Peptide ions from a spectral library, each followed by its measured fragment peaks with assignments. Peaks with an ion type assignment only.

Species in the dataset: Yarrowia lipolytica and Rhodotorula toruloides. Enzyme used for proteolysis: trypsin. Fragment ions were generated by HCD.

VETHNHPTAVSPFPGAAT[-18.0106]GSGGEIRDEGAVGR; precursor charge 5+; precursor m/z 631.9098
120.079(70) = F immonium
155.080(119) = internal PG
185.090(37) = internal SP
201.122(83) = a2
217.132(104) = internal PF-CO
226.117(75) = internal PGA
229.116(75) = b2
245.126(42) = internal PF
332.158(42) = internal SPF
449.711(52) = b8-H2O 2+
458.716(67) = b8 2+
459.266(36) = y5
481.571(33) = y15 3+
485.229(88) = b9-H2O 2+
486.764(163) = y9 2+
494.234(119) = b9 2+
505.251(109) = y16 3+
528.929(31) = y17 3+
529.261(53) = y17 3+ M+1
543.769(125) = b10 2+
547.935(39) = y18 3+
578.280(555) = b11-H2O 2+
580.286(999) = y19 3+
587.285(475) = b11 2+
608.306(66) = y12 2+
626.805(77) = b12-H2O 2+
628.510(75) = precursor-NH3 5+
635.811(190) = b12 2+
651.823(80) = y13 2+
671.325(75) = y14-H2O 2+
680.334(46) = y14 2+
690.332(49) = a6
700.338(47) = b13-H2O 2+
709.346(225) = b13 2+
718.325(155) = b6
721.852(120) = y15 2+
748.364(30) = y16-H2O 2+
757.370(466) = y16 2+
786.378(41) = b15 2+
792.889(288) = y17 2+
812.894(41) = b16-H2O 2+
821.400(726) = y18 2+
860.925(51) = y19-H2O 2+
861.417(100) = y19-NH3 2+
869.927(945) = y19 2+
943.459(43) = y20 2+
991.987(35) = y21 2+
1086.528(82) = b10
1155.552(102) = b11-H2O
1173.568(54) = b11
Certainty: fairly confident, 85%

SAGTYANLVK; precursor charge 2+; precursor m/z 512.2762
129.101(56) = y1-H2O
130.085(65) = y1-NH3
131.080(798) = a2
136.074(105) = Y immonium
147.111(153) = y1
159.075(445) = b2
216.096(100) = b3
246.179(56) = y2
299.133(63) = b4-H2O
299.171(39) = internal ANL
317.143(51) = b4
327.202(22) = internal NLV
349.150(27) = internal YAN
354.207(59) = y6 2+
359.265(34) = y3
395.727(25) = y7-H2O 2+
398.241(26) = internal ANLV
424.235(212) = y8-H2O 2+
459.754(111) = y9-H2O 2+
462.231(33) = internal YANL
473.306(90) = y4
503.270(140) = precursor-H2O 2+
544.345(226) = y5
707.407(422) = y6
808.455(126) = y7
847.465(204) = y8-H2O
848.454(24) = y8-NH3
865.475(999) = y8
936.511(46) = y9
Certainty: confident, 99%

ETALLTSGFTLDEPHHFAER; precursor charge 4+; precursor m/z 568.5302
120.079(419) = F immonium
157.132(56) = internal AL-CO
175.118(65) = y1
185.127(50) = internal AL
187.143(195) = internal LT-CO
203.101(43) = a2
213.085(63) = b2-H2O
215.137(120) = internal LT
284.123(68) = b3-H2O
302.133(68) = b3
330.165(93) = y5 2+
375.198(45) = y3
397.206(249) = b4-H2O
398.695(95) = y6 2+
415.217(70) = b4
447.221(412) = y7 2+
451.214(40) = y11 3+
502.738(192) = y8-H2O 2+
510.291(94) = b5-H2O
511.742(154) = y8 2+
522.266(155) = y4
528.301(53) = b5
611.338(78) = b6-H2O
625.798(621) = y10 2+
659.325(229) = y5
667.316(60) = y11-H2O 2+
676.322(999) = y11 2+
749.857(215) = y12 2+
755.391(71) = b8-H2O
769.363(123) = y13-H2O 2+
773.404(50) = b8
778.367(409) = y13 2+
796.385(66) = y6
812.879(163) = y14-H2O 2+
821.883(433) = y14 2+
863.404(83) = y15-H2O 2+
872.407(186) = y15 2+
893.437(283) = y7
928.948(46) = y16 2+
1022.478(68) = y8
1137.508(131) = y9
Certainty: confident, 99%